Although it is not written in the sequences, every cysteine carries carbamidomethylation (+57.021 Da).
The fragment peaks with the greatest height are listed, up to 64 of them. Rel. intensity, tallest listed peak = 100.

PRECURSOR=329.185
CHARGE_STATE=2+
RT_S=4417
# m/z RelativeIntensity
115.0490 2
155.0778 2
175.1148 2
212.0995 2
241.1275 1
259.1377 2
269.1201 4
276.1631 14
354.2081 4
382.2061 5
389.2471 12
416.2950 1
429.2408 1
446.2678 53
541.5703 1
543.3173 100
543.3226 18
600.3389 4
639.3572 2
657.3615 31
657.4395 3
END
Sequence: GGPGITR - 99%
Mods: none | Calculated monoisotopic mass: 656.3606 Da | Intensity explained: 59% | Bonds covered: 6 of 6 | Source protein: Urease accessory protein UreG (ureG, Q09066) | Position in protein: 132-138 | Observed mass: 656.355 Da
Annotated peaks: 446.2678 y4, 657.3615 precursor, 543.3226 y5, 276.1631 y2, 389.2471 y3, 382.2061 b5, 269.1201 b4, 354.2081 a5, 600.3389 y6, 115.0490 b2, 212.0995 b3, 175.1148 y1, 259.1377 y2-NH3, 241.1275 a4, 429.2408 y4-NH3

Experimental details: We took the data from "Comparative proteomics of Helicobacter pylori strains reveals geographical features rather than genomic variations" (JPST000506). The sample: organism: Helicobacter pylori. Digestion enzyme: trypsin.